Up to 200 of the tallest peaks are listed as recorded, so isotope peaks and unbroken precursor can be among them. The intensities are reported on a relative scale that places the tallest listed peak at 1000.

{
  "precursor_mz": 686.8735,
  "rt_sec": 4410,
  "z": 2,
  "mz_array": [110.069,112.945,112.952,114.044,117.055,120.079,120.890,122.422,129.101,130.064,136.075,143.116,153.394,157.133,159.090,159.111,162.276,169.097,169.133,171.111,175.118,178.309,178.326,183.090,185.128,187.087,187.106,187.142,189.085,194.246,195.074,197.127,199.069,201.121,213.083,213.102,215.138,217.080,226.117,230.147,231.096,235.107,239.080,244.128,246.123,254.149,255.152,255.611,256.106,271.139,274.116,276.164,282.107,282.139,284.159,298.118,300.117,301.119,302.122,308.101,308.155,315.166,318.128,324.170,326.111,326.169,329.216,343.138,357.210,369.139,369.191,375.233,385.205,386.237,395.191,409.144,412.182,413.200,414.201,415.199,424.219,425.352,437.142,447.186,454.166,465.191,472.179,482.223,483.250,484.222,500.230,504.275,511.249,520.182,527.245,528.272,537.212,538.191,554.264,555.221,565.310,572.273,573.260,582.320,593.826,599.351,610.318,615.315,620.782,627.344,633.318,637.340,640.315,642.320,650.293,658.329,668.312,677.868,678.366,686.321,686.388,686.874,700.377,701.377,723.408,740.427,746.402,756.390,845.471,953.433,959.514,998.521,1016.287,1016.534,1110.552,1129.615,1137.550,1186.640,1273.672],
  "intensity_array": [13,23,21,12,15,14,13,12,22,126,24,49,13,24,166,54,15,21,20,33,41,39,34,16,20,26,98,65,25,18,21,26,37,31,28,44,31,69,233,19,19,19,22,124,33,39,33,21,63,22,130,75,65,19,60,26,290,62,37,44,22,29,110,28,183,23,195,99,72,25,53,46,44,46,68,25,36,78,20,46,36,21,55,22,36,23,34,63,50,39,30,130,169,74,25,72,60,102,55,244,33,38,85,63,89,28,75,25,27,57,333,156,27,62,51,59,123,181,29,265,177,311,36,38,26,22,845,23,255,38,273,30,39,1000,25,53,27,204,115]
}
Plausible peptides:
  VSGLGNVLEEVTR, 0.99
Mods: none; Calculated monoisotopic mass: 1371.7358 Da; Explained intensity: 52%; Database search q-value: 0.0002; Measured neutral mass: 1371.732 Da; Residues whose order the peaks leave open: none
Matched peaks:
y_9	1016.534
y_6	746.402
y_5	633.318
p++	686.874
y_8	959.514
y_7	845.471
b_3-H2O	226.117
y_11	1186.640
a_4	329.216
p-H2O++	677.868
b_6-NH3	511.249
y_12++	637.340
y_4	504.275
b_3	244.128
y_12	1273.672
b_2	187.106
y_11++	593.826
b_7-NH3	610.318
y_2	276.164
b_4	357.210
b_6	528.272
b_7	627.344
a_2	159.111
y_10	1129.615
int(GL-CO)	143.116
y_3	375.233
y_1	175.118
int(GL)	171.111
y_10++	565.310
int(VT)	201.121
b_10	998.521
p-H2O++ iso1	678.366
int(SGLG)	315.166
a_7	599.351
b_8-NH3	723.408
y_5-H2O	615.315
int(GNV)	271.139
b_8	740.427
b_2-H2O	169.097

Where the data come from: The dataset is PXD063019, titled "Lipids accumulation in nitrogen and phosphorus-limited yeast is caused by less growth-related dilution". Organisms in this study: Yarrowia lipolytica and Rhodotorula toruloides. Sample details: strain: IFO0880; material: cells; method: label-free data-dependent acquisition, Orbitrap Fusion Lumos. Protease used: trypsin. The fragmentation method was HCD.